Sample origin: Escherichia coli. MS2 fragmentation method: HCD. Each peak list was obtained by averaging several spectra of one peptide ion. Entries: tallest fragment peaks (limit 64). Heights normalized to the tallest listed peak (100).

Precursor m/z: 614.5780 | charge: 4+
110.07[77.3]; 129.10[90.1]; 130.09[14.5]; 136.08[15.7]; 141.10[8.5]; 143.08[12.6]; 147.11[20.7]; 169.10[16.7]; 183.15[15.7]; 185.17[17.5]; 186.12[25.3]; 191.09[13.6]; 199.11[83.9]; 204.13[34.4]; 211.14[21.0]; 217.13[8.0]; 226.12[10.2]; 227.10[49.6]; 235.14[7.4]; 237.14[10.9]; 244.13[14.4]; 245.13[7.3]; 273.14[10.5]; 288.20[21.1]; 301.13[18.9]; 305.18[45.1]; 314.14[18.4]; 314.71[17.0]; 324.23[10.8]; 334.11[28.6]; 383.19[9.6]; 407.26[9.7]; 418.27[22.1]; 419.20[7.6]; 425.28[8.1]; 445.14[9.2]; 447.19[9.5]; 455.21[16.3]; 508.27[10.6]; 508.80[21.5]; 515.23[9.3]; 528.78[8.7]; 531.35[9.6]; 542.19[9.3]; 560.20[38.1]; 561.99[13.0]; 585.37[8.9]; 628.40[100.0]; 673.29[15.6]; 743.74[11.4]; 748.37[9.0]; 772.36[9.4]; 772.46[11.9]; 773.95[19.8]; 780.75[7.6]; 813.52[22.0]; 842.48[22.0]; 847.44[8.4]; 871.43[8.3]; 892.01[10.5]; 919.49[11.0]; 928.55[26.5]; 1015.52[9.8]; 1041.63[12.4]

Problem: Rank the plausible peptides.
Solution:
1. PESMDIVHYVDKLDGKPLLTGK: very strong, 99%

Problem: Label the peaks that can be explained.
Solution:
147.11,y1
204.13,y2
305.18,y3
418.27,y4
531.35,y5
628.40,y6
314.71,y6++
813.52,y8
407.26,y8++
928.55,y9
1041.63,y10
585.37,y11++
773.95,y14++
842.48,y15++
561.99,y15+++
892.01,y16++
743.74,y20+++
227.10,b2
314.14,b3
560.20,b5
673.29,b6
772.36,b7
455.21,b8++
129.10,y1-H2O
130.09,y1-NH3
186.12,y2-H2O
542.19,b5-H2O
199.11,a2
183.15,internal-PL-CO
211.14,internal-PL
237.14,internal-VH
244.13,internal-DK
273.14,internal-HY-CO
301.13,internal-HY
324.23,internal-PLL
334.11,internal-SMD
425.28,internal-PLLT
447.19,internal-SMDI
515.23,internal-HYVD
110.07,imm H
136.08,imm Y

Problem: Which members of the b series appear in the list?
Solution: b2, b3, b5, b6, b7 and b8.

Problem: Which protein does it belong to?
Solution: Glutaredoxin 2 (grxB, P0AC59), residues 60 to 81.

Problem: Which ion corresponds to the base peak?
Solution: m/z 628.40 corresponds to y6, i.e. the last 6 residues (PLLTGK), charge 1+.

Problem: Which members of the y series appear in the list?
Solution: y1, y2, y3, y4, y5, y6, y8, y9, y10, y11, y14, y15, y16 and y20.